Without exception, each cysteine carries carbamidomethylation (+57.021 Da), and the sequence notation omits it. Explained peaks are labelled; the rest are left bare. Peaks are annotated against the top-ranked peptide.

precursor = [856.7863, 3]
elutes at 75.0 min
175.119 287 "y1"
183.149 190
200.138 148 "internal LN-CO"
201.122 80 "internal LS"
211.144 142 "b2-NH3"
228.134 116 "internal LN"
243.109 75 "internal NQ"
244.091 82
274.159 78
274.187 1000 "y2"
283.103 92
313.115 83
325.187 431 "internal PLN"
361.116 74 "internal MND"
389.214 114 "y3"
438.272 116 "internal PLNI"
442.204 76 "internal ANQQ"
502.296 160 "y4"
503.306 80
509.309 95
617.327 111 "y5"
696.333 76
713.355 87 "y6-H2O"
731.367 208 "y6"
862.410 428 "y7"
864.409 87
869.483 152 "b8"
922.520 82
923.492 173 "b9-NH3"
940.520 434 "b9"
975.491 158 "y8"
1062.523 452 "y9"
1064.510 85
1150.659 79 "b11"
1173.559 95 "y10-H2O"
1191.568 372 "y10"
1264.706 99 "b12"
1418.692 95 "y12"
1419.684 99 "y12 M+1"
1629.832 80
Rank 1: KVLSANQQAPLNIESLMNDIDVR (confidence 0.99)
Modified residues: none; Error: -0.3 ppm; Bonds covered: 14 of 22; From protein: Heat shock protein hsp88 (MMYC01_200975, A0A175WGF5); Protein positions: 274-296; Taxon: Madurella mycetomatis; Observed mass: 2567.337 Da; Order taken from the database: K1-Q8, P10-L11

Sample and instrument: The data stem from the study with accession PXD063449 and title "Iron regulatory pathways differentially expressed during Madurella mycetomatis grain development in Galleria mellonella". The biological source of the sample is Madurella mycetomatis. Sample conditions: strain: MM55; material: mycelia; treatment: iron limitation; time: 7 days; medium: iron-deplete yeast nitrogen base with glucose and glutamine, pH 6.5; extract: SDS lysate, FASP tryptic digest. Proteins were digested with trypsin. Acquired on Q Exactive with HCD.